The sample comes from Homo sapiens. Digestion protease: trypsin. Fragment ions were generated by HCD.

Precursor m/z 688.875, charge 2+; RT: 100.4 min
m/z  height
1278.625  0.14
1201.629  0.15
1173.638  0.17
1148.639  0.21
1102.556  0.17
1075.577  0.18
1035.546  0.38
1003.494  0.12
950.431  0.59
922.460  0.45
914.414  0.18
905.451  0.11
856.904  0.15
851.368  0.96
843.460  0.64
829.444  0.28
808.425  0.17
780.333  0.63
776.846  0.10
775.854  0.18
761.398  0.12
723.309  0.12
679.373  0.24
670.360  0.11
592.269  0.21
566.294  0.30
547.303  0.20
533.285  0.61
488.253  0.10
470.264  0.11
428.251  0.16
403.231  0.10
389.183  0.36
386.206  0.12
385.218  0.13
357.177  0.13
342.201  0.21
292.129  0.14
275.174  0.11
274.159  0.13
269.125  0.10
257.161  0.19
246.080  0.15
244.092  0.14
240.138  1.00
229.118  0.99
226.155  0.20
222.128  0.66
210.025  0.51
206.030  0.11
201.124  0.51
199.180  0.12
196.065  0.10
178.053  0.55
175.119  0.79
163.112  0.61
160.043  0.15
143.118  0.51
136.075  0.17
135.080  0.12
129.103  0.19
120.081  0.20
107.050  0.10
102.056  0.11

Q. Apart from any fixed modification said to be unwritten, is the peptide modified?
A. None.

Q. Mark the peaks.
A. 275.174: y2; 403.231: y3; 566.294: y4; 679.373: y5; 808.425: y6; 922.460: y7; 1035.546: y8; 1148.639: y9; 229.118: b2; 342.201: b3; 129.103: y1-H2O; 257.161: y2-H2O; 385.218: y3-H2O; 386.206: y3-NH3; 905.451: y7-NH3; 201.124: a2; 357.177: LNE internal; 470.264: EILN internal; 102.056: Imm-E; 136.075: Imm-Y

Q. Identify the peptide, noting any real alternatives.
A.
#1 VEILNELYQQK, almost certain

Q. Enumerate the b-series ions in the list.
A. b2 and b3.